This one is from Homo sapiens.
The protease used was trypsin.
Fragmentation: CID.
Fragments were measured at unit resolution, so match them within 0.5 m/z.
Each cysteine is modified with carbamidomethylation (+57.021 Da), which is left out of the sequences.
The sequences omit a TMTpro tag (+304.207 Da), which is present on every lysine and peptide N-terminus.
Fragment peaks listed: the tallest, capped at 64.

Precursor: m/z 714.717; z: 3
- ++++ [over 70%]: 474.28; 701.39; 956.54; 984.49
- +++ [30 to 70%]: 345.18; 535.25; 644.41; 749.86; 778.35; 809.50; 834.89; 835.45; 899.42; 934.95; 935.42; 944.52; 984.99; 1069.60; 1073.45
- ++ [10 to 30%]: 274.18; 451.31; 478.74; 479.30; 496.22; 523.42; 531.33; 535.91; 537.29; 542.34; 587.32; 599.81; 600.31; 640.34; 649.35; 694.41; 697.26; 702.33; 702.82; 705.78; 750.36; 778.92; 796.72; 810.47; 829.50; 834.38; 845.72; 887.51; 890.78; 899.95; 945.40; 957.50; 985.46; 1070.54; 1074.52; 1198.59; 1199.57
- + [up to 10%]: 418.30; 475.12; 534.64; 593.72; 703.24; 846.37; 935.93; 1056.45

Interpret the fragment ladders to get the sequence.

The precursor at m/z 714.717, charge 3+, has a neutral mass of 2141.129 Da.

Beginning at water plus a proton (19.018), read the y ions from the C-terminus:
y2 274.18: +255.16 = a gap that fits R + V (order open)
y3 345.18: +71.00 = A
y4 474.28: +129.10 = E
y5 587.32: +113.04 = L/I
y6 644.41: +57.09 = G
y7 701.39: +56.98 = G
y8 829.50: +128.11 = Q
y9 944.52: +115.02 = D
y10 1073.45: +128.93 = E
Final y -> MH+: 1068.69 = a gap, left open

Starting from a proton (1.007), the b series reads from the N-terminus:
b1 418.30: +417.29 = L/I with the terminal +304.21
b2 531.33: +113.03 = L/I
b3 694.41: +163.08 = Y
b4 809.50: +115.09 = D
b5 956.54: +147.04 = F
b6 1069.60: +113.06 = L/I
b7 1198.59: +128.99 = E

Reading, N- to C-terminus: LLYDFLEDQGGLEA[255.16] (unresolved stretches are given as masses). Read L as L or I.

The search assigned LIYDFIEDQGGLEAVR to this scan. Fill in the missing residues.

255.16 Da is VR, whose residues add up to 255.170.
Calculated mass 2141.133 Da; observed 2141.129 Da.

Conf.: confident
Peak labels:
274.18,y2+
345.18,y3+
418.30,b1+
474.28,y4+
475.12,y4+ M+1
531.33,b2+
537.29,y10++
587.32,y5+
593.72,y11++
644.41,y6+
694.41,b3+
701.39,y7+
702.33,y7+ M+1
749.86,b10++
778.35,b11++
809.50,b4+
810.47,b4+ M+1
829.50,y8+
834.89,b12++
899.42,b13++
934.95,b14++
944.52,y9+
945.40,y9+ M+1
956.54,b5+
957.50,b5+ M+1
984.49,b15++
1056.45,y10-NH3+
1069.60,b6+
1070.54,b6+ M+1
1073.45,y10+
1074.52,y10+ M+1
1198.59,b7+
1199.57,b7+ M+1